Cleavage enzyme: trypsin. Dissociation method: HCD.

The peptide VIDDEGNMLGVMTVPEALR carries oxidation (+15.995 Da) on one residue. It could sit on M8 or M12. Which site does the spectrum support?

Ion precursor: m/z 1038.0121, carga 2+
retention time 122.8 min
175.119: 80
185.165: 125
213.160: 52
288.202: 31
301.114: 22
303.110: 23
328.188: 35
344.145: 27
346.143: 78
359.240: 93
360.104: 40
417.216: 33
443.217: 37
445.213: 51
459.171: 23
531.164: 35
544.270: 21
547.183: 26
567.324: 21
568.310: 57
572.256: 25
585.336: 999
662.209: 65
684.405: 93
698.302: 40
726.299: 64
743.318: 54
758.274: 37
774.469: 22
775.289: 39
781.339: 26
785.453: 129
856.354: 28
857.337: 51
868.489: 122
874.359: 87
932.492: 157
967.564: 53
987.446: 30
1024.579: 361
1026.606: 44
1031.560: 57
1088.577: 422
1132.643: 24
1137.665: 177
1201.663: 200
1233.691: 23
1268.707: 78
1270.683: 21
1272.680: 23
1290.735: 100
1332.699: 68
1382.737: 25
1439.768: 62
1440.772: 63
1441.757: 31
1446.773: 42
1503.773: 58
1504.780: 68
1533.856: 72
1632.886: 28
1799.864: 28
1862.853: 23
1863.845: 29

M12 accounts for y8 at 932.492, y10 at 1088.577 and y11 at 1201.663, which M8 cannot do. VIDDEGNMLGVM(+15.99)TVPEALR, with M12 as the site.

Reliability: 99%
Fragment ions: 175.119 = y1, 185.165 = a2, 213.160 = b2, 288.202 = y2, 301.114 = int EGN, 303.110 = int GNM, 328.188 = b3, 344.145 = int IDD, 359.240 = y3, 360.104 = int DDE, 417.216 = int LGVM(+15.99), 443.217 = b4, 445.213 = int M(+15.99)TVP, 567.324 = y5-H2O, 568.310 = y5-NH3, 572.256 = b5, 585.336 = y5, 684.405 = y6, 726.299 = b7-NH3, 743.318 = b7, 785.453 = y7, 856.354 = b8-H2O, 857.337 = b8-NH3, 868.489 = y8-CH4SO, 874.359 = b8, 932.492 = y8, 967.564 = y9-CH4SO, 987.446 = b9, 1024.579 = y10-CH4SO, 1031.560 = y9, 1088.577 = y10, 1137.665 = y11-CH4SO, 1201.663 = y11, 1268.707 = y12-CH4SO, 1332.699 = y12, 1439.768 = y14-CH4SO, 1440.772 = y14-CH4SO M+1, 1503.773 = y14, 1504.780 = y14 M+1, 1862.853 = y17, 1863.845 = y17 M+1